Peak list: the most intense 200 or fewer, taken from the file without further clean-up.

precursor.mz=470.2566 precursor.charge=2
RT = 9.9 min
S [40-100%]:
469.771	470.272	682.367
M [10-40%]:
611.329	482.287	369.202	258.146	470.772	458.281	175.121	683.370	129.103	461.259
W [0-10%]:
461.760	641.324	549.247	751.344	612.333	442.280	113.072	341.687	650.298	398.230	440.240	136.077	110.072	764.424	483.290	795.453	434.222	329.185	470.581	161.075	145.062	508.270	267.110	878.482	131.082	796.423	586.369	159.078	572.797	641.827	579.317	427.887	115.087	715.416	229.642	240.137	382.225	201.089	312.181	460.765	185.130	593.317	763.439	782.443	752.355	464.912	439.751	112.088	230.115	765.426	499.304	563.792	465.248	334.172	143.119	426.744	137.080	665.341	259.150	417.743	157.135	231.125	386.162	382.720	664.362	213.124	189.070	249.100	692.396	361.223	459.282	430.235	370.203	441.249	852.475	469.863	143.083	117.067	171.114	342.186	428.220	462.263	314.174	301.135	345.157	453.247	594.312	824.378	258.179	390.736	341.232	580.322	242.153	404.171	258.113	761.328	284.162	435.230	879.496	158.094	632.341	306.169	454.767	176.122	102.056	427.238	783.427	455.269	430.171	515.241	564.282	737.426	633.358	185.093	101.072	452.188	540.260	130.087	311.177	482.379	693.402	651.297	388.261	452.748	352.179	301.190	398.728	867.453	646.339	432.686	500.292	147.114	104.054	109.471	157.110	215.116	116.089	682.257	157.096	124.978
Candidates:
1) SGLAEIGHR (confidence 0.99)
Modified residues: none
Precursor error: +5.6 ppm
Explained intensity: 36%
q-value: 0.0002
Protein match: L-lactate oxidase (DEACI_0320, A0A8S0VVK2)
Species: Acididesulfobacillus acetoxydans
Measured neutral mass: 938.499 Da
Ions assigned: 175.121 y1, 312.181 y2, 369.202 y3, 482.287 y4, 611.329 y5, 306.169 y5^2, 682.367 y6, 341.687 y6^2, 795.453 y7, 398.230 y7^2, 852.475 y8, 426.744 y8^2, 145.062 b2, 258.146 b3, 329.185 b4, 157.110 y1-H2O, 158.094 y1-NH3, 352.179 y3-NH3, 593.317 y5-H2O, 664.362 y6-H2O, 665.341 y6-NH3, 240.137 b3-H2O, 311.177 b4-H2O, 117.067 a2, 301.190 a4, 143.119 int GL-CO, 157.135 int LA-CO, 171.114 int GL, 185.130 int LA, 201.089 int AE, 242.153 int GLA, 314.174 int LAE, 102.056 immonium E, 110.072 immonium H, 112.088 immonium R-NH3, 176.122 y1 isotope, 259.150 b3 isotope, 342.186 y6^2 isotope, 370.203 y3 isotope, 398.728 y7^2 isotope, 483.290 y4 isotope, 612.333 y5 isotope, 683.370 y6 isotope
Probably co-isolated: KHEHYEKPSVR (3+), giving 361.223 y3, 586.369 y5, 715.416 y6, 824.378 b6, 878.482 y7

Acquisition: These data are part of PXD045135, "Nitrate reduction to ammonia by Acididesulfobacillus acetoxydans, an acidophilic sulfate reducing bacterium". The specimen is from Acididesulfobacillus acetoxydans. Experimental condition: strain: DSM 29876; material: cells; medium: anoxic basal medium with glycerol and yeast extract; time: mid-exponential phase; treatment: sulfate as electron acceptor (20 mM sulfate). Protease used: trypsin. Fragmentation by HCD; spectra measured on Orbitrap Exploris 480.